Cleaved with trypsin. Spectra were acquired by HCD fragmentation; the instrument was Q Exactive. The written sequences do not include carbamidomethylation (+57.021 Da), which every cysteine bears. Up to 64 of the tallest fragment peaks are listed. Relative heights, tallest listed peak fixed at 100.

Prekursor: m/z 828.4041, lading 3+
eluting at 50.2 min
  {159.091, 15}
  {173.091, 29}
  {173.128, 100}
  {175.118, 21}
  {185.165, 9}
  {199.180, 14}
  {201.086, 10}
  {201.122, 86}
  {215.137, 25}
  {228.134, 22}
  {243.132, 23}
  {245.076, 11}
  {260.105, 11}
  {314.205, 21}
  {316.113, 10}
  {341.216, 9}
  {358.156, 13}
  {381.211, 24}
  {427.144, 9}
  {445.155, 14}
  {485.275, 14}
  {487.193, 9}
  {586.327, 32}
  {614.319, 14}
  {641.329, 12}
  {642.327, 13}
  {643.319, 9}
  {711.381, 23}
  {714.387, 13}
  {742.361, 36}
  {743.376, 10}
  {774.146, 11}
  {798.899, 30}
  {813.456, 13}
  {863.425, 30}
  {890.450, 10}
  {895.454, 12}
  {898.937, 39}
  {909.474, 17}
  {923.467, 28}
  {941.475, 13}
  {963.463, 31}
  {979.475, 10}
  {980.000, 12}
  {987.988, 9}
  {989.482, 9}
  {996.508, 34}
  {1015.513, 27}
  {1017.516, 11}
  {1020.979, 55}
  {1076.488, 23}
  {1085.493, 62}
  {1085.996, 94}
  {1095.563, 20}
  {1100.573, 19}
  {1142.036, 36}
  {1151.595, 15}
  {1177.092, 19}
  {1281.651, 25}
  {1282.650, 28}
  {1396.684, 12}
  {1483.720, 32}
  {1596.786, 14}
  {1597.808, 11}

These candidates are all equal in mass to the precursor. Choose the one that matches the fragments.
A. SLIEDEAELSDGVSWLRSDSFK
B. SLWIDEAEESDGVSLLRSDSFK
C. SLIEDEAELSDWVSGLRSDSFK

The answer is C, SLIEDEAELSDWVSGLRSDSFK. The number of matched b and y ions is 16 for A, 3 for B and 19 for C.

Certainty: confident, 99%
Labelled peaks: 381.211 y3, 909.474 y8, 996.508 y9, 1095.563 y10, 1281.651 y11, 641.329 y11++, 1396.684 y12, 1483.720 y13, 742.361 y13++, 1596.786 y14, 798.899 y14++, 863.425 y15++, 898.937 y16++, 963.463 y17++, 1020.979 y18++, 1085.493 y19++, 1142.036 y20++, 201.122 b2, 314.205 b3, 979.475 y9-NH3, 1076.488 y19-H2O++, 173.128 a2, 173.091 internal EA-CO, 201.086 internal EA, 215.137 internal IE-CO, 243.132 internal IE, 245.076 internal ED, 316.113 internal DEA, 358.156 internal IED, 445.155 internal EDEA, 159.091 immonium W, 1085.996 y19++ isotope, 1282.650 y11 isotope